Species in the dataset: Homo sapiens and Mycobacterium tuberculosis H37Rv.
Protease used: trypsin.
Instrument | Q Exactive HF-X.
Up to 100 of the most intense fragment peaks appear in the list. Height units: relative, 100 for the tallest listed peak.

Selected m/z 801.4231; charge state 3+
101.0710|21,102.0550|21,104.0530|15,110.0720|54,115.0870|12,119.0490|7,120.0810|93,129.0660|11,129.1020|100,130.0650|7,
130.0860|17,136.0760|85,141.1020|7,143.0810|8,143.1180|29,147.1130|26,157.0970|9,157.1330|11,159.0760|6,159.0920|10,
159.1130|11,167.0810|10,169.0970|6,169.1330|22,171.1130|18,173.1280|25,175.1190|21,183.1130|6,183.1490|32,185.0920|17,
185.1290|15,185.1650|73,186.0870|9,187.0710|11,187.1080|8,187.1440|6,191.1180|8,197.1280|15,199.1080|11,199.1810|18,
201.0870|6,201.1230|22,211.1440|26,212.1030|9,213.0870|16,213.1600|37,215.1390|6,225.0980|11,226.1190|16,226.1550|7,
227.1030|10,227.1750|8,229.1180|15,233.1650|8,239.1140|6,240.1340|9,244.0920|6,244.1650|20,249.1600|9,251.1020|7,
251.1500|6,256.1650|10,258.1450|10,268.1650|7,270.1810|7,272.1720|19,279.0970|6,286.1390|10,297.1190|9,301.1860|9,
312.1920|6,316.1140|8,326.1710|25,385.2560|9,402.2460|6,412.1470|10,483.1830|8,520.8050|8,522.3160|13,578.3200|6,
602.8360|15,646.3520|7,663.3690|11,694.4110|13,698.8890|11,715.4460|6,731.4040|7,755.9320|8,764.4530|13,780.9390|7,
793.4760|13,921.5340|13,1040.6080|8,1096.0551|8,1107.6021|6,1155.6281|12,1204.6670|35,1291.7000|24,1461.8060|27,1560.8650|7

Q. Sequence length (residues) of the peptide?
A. The peptide has 21 residues.

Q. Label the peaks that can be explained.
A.
- imm(Q), 101.0710
- imm(E), 102.0550
- imm(M), 104.0530
- imm(F), 120.0810
- y1-H2O, 129.1020
- y1-NH3, 130.0860
- y1, 147.1130
- imm(W), 159.0920
- a2, 185.1650
- b2, 213.1600
- internal GLS-H2O, 240.1340
- internal GLS, 258.1450
- internal VGL, 270.1810
- internal VEG, 286.1390
- internal DAE, 316.1140
- y9++, 602.8360
- y10++, 646.3520
- y5, 694.4110
- y12++, 731.4040
- y13++, 780.9390
- y6, 793.4760
- y7, 921.5340
- y9, 1204.6670
- y10, 1291.7000
- y12, 1461.8060
- y13, 1560.8650

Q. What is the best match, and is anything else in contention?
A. {"IVEGQDAEVGLSPWQVMLFRK": "firm"}

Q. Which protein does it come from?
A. Prothrombin (F2, P00735, Bos taurus), residues 367 to 387.

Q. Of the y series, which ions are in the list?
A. y1, y5, y6, y7, y9, y10, y12 and y13.